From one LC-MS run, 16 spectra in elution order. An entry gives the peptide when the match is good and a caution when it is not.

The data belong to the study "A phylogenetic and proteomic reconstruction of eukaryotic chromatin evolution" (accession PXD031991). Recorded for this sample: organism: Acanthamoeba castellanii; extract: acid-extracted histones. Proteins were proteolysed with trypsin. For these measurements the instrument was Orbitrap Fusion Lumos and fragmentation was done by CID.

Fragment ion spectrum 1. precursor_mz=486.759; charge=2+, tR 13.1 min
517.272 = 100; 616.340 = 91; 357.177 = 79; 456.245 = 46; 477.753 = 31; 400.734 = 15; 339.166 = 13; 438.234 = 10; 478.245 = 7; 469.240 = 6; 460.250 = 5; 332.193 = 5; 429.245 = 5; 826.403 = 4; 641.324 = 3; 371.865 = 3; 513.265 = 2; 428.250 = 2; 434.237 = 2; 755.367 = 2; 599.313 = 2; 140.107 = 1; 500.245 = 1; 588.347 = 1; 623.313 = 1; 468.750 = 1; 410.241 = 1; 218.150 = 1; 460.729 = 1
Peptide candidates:
1. DGK[Propionyl]VGQNAK [0.90]
Mods: propionylation on K3
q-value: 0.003
Ions assigned:
218.150 y2
332.193 y3
339.166 b3-H2O
357.177 b3
400.734 y7(2+)
428.250 a4
429.245 y8(2+)
438.234 b4-H2O
456.245 b4
460.250 y4
477.753 parent-H2O(2+)
478.245 parent-NH3(2+)
500.245 y5-NH3
513.265 b5
517.272 y5
599.313 y6-NH3
616.340 y6
623.313 b6-H2O
641.324 b6
755.367 b7
826.403 b8

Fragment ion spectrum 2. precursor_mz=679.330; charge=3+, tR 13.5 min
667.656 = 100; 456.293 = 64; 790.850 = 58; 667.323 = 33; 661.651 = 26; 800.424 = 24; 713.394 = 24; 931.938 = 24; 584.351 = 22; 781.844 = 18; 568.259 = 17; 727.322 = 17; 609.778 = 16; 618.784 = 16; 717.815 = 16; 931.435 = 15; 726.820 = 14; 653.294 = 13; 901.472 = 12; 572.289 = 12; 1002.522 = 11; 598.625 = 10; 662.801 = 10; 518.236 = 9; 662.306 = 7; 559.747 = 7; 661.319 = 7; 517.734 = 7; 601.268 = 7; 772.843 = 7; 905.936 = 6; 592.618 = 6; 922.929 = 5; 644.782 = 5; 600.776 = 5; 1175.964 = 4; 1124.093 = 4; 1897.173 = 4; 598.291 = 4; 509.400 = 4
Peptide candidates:
1. QPHEAAQGSGATTSEQPK[Propionyl]R [0.40]
Ions assigned:
456.293 y3
517.734 b11(2+)
518.236 b11(2+) M+1
559.747 b12-NH3(2+)
568.259 b12(2+)
584.351 y4
609.778 b13-H2O(2+)
618.784 b13(2+)
653.294 b14-H2O(2+)
662.306 b14(2+)
713.394 y5
717.815 b15-H2O(2+)
726.820 b15(2+)
727.322 b15(2+) M+1
781.844 b16-H2O(2+)
790.850 b16(2+)
800.424 y6
901.472 y7
905.936 y17(2+)
922.929 b18-NH3(2+)
931.435 b18(2+)
931.938 b18(2+) M+1
1002.522 y8

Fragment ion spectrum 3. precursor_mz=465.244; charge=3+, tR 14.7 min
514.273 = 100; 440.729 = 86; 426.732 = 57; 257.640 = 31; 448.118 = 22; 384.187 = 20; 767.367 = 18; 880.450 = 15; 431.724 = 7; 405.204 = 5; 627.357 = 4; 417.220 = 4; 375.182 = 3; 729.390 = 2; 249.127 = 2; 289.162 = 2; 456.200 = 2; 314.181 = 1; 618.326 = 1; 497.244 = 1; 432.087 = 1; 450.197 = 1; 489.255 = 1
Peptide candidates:
1. TGSHAEK[Propionyl]IPQNR [0.40]
Ions assigned:
249.127 y4-NH3(2+)
257.640 y4(2+)
289.162 y2
314.181 y5(2+)
375.182 b7-H2O(2+)
384.187 b7(2+)
417.220 y3
431.724 b8-H2O(2+)
440.729 b8(2+)
489.255 b9(2+)
497.244 y4-NH3
514.273 y4
618.326 y10(2+)
627.357 y5
767.367 b7
880.450 b8

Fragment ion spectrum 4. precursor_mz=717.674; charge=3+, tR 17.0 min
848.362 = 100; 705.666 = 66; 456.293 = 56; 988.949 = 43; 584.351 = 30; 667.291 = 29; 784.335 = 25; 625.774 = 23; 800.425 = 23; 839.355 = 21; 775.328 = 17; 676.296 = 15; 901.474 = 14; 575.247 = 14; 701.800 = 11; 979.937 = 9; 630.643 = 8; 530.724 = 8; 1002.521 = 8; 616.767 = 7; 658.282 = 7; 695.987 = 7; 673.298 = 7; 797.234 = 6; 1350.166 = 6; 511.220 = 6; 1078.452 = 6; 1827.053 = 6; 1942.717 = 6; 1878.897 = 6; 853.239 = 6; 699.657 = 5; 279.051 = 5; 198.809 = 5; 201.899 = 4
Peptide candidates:
1. DQPHEAAQGSGATTSEQPK[Propionyl]R [0.40]
Ions assigned:
456.293 y3
511.220 b10(2+)
530.724 b11-H2O(2+)
575.247 b12(2+)
584.351 y4
616.767 b13-H2O(2+)
625.774 b13(2+)
667.291 b14-H2O(2+)
676.296 b14(2+)
775.328 b16-H2O(2+)
784.335 b16(2+)
800.425 y6
839.355 b17-H2O(2+)
848.362 b17(2+)
901.474 y7
979.937 b19-H2O(2+)
988.949 b19(2+)
1002.521 y8
1078.452 b11

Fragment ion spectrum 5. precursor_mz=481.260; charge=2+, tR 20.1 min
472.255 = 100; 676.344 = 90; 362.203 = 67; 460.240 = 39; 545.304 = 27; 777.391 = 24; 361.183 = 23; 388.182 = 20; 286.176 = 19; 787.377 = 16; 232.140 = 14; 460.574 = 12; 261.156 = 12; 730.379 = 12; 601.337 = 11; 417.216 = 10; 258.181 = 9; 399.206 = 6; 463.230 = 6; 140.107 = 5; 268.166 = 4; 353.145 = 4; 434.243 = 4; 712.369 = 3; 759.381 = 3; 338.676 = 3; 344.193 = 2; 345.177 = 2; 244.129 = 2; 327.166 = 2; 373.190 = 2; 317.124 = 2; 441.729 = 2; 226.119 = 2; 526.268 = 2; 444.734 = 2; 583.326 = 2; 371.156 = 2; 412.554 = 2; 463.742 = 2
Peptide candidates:
1. K[Propionyl]TMK[Propionyl]EGR [0.85]
Mods: propionylation on K1 and propionylation on K4
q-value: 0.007
Ions assigned:
232.140 y2
258.181 a2
268.166 b2-H2O
286.176 b2
338.676 y5(2+)
361.183 y3
399.206 b3-H2O
417.216 b3
472.255 parent-H2O(2+)
545.304 y4
583.326 b4-H2O
601.337 b4
676.344 y5
712.369 b5-H2O
730.379 b5
759.381 y6-H2O
777.391 y6

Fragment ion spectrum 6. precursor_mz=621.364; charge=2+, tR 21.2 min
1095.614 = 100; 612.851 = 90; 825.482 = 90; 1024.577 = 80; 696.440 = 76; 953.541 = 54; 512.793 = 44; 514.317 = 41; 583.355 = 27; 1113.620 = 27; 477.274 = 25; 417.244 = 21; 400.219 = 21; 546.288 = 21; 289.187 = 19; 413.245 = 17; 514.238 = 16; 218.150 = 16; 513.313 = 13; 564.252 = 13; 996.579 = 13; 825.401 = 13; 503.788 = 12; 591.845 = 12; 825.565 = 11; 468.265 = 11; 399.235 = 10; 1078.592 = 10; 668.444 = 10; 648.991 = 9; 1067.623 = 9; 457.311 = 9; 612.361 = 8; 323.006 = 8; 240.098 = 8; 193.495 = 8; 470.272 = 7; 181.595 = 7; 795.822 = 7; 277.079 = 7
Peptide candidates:
1. RK[Propionyl]EIIEQAAK [0.90]
Mods: propionylation on K2
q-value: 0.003
Ions assigned:
218.150 y2
289.187 y3
399.235 y4-H2O
400.219 y4-NH3
413.245 b6(2+)
417.244 y4
468.265 b7-H2O(2+)
470.272 b3
477.274 b7(2+)
503.788 b8-H2O(2+)
512.793 b8(2+)
546.288 y5
583.355 b4
612.361 parent-H2O(2+)
612.851 parent-NH3(2+)
668.444 a5
696.440 b5
825.482 b6
953.541 b7
996.579 a8
1024.577 b8
1067.623 a9
1078.592 b9-NH3
1095.614 b9

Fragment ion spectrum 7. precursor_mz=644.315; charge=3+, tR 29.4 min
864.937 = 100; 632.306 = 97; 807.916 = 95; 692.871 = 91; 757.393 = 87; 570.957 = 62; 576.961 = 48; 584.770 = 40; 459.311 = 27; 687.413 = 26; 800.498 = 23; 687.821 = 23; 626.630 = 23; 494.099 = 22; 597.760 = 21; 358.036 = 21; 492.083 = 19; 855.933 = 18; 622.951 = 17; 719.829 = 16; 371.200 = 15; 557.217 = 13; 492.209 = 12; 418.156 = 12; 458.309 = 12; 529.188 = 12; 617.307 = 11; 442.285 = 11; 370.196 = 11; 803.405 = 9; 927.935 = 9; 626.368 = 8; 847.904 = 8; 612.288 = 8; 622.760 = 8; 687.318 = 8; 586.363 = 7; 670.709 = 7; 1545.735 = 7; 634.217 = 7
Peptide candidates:
1. SDNTESM[Oxidation]NHVITNK[Propionyl]IR [0.30]
Ions assigned:
418.156 b4
529.188 b5-H2O
557.217 b10-H2O(2+)
576.961 y14(3+)
586.363 y4
622.760 b11(2+)
687.413 y5
692.871 y11(2+)
757.393 y12(2+)
800.498 y6
807.916 y13(2+)
855.933 y14-H2O(2+)
864.937 y14(2+)

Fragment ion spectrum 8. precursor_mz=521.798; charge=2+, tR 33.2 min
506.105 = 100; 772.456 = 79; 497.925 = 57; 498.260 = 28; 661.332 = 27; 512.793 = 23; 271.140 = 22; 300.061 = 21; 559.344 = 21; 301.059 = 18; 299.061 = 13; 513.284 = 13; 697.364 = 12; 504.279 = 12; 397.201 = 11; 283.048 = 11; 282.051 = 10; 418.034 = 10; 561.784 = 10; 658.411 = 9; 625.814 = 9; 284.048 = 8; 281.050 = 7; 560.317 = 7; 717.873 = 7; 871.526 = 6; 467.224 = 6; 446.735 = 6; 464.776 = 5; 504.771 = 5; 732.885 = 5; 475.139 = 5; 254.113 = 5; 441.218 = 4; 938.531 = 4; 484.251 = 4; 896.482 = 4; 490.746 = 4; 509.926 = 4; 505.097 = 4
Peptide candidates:
1. NGVNVDK[Propionyl]LK [0.60]
2. NGVNVDKLK[Propionyl] [0.15]
The doubt is over which residue is modified.
Ions assigned for the leading candidate:
254.113 b3-NH3
271.140 b3
464.776 y8(2+)
467.224 b5-NH3
484.251 b5
512.793 parent-H2O(2+)
513.284 parent-NH3(2+)
559.344 y4
658.411 y5
772.456 y6
871.526 y7
896.482 b8

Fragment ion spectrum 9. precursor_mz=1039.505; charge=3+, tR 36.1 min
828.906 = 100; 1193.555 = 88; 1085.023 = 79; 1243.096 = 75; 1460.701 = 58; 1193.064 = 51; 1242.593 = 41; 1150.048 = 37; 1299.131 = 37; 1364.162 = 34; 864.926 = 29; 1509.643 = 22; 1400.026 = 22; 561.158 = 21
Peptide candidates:
1. FATAEIVSEGQQQAPSQSSSPSPATEEKPK [0.60]
Ions assigned:
828.906 y16(2+)
1085.023 y21(2+)
1193.064 y23(2+)
1242.593 y24(2+)
1243.096 y24(2+) M+1
1299.131 y25(2+)
1460.701 b14

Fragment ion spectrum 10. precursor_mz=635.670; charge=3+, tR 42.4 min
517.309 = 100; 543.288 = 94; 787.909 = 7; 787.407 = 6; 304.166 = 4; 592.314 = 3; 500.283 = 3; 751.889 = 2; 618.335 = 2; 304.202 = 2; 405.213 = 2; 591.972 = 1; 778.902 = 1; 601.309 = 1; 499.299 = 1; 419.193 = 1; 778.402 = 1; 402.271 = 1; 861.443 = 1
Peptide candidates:
1. K[Propionyl]FAGQSPHTGAQGSLIHL [0.35]
Ions assigned:
304.202 a2
751.889 y15(2+)
778.402 y16-H2O(2+)
778.902 y16-NH3(2+)
787.407 y16(2+)
787.909 y16(2+) M+1

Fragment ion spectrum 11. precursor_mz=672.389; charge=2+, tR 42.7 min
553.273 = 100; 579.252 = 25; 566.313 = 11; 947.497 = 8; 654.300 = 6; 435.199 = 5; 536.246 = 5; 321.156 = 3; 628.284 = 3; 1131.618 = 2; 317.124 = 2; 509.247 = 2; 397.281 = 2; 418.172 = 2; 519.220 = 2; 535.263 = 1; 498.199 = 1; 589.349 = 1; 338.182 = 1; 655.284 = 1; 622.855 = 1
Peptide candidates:
1. VIK[Propionyl]GDSVK[Propionyl]VMR [0.40]
Ions assigned:
397.281 b3
566.313 y9(2+)
589.349 y4
622.855 y10(2+)
947.497 y8
1131.618 y9

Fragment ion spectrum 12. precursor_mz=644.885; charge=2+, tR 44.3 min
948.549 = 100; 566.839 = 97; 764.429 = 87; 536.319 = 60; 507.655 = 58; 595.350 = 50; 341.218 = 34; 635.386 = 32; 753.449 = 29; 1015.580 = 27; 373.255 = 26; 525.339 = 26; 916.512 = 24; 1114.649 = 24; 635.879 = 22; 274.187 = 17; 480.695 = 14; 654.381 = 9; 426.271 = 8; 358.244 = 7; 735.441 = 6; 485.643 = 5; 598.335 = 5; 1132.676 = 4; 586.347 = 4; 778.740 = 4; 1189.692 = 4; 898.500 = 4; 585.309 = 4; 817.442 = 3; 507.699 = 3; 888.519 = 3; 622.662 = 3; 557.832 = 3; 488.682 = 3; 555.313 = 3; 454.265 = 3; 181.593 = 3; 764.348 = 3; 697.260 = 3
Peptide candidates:
1. VGK[Propionyl]K[Propionyl]EVYVVR [0.90]
Mods: propionylation on K3 and propionylation on K4
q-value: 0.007
Ions assigned:
274.187 y2
341.218 b3
373.255 y3
426.271 internal-GK[Propionyl]K[Propionyl]
525.339 b4
536.319 y4
555.313 internal-GK[Propionyl]K[Propionyl]E
557.832 b9(2+)
566.839 y8(2+)
586.347 y9-H2O(2+)
595.350 y9(2+)
635.386 y5
635.879 parent-H2O(2+)
654.381 b5
735.441 b6-H2O
753.449 b6
764.429 y6
888.519 a7
898.500 b7-H2O
916.512 b7
948.549 y7
1015.580 b8
1114.649 b9
1132.676 y8
1189.692 y9

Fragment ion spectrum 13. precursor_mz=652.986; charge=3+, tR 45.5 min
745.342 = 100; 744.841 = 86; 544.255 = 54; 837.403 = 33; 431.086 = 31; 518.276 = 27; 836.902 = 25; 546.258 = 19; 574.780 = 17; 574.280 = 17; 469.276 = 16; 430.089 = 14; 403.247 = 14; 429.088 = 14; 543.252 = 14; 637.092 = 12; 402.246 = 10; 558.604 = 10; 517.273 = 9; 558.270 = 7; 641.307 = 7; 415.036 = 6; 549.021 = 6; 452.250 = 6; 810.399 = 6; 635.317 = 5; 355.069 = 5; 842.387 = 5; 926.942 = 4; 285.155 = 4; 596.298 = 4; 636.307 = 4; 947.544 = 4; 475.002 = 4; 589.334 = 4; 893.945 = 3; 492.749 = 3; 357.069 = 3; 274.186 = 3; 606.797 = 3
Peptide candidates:
1. NGLK[Propionyl]PEDYPAHFEEVR [0.40]
Ions assigned:
274.186 y2
285.155 b3
452.250 b4-NH3
469.276 b4
492.749 y8(2+)
558.270 y13(3+)
558.604 y13(3+) M+1
574.280 y9(2+)
574.780 y9(2+) M+1
744.841 y12(2+)
745.342 y12(2+) M+1
810.399 b7
836.902 y13(2+)
837.403 y13(2+) M+1
842.387 b14(2+)

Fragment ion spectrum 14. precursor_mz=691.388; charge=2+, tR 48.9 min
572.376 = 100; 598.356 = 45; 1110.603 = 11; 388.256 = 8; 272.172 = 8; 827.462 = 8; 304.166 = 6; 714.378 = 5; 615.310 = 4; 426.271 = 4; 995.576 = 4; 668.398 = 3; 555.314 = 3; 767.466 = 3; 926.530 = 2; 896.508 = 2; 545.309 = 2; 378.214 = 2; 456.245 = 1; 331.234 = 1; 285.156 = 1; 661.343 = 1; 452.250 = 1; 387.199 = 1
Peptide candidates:
1. VGDK[Propionyl]VIVEVDPR [0.65]
Ions assigned:
272.172 y2
387.199 y3
456.245 b4
555.314 b5
615.310 y5
668.398 b6
714.378 y6
767.466 b7
827.462 y7
896.508 b8
926.530 y8
995.576 b9
1110.603 b10

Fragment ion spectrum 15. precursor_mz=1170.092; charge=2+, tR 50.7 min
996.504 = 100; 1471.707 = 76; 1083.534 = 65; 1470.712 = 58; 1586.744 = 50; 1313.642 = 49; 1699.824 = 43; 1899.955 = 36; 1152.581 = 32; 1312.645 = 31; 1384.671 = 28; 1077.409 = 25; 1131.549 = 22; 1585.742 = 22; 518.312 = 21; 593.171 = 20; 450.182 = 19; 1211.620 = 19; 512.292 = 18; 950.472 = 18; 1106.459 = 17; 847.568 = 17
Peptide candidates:
1. AANAISLLDSATQSPQMQSHIR [0.90]
Mods: none
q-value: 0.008
Ions assigned:
512.292 y4
996.504 y8
1083.534 y9
1312.645 y11
1313.642 y11 M+1
1470.712 y13
1471.707 y13 M+1
1585.742 y14
1699.824 b17

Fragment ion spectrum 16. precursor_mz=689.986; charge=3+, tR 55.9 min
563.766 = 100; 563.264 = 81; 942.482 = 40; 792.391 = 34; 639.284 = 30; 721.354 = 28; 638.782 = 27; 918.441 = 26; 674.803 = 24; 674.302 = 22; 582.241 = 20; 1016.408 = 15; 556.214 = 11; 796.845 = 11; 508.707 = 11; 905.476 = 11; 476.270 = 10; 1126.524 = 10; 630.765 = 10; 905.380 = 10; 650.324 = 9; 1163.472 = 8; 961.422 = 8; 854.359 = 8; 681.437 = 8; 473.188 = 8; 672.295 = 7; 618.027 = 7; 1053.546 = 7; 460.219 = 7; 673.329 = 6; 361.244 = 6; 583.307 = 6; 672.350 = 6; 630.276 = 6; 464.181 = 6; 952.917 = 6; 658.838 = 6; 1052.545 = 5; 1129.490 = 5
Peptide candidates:
1. HNFSGDESAAFLANMDTLK [0.90]
Mods: none
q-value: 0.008
Ions assigned:
361.244 y3
464.181 b9-H2O(2+)
473.188 b9(2+)
476.270 y4
508.707 b10(2+)
582.241 b11(2+)
638.782 b12(2+)
639.284 b12(2+) M+1
674.302 b13(2+)
674.803 b13(2+) M+1
721.354 y6
792.391 y7
796.845 b15(2+)
854.359 b16(2+)
905.476 y8
952.917 b18-NH3(2+)
961.422 b18(2+)
1016.408 b10
1052.545 y9
1163.472 b11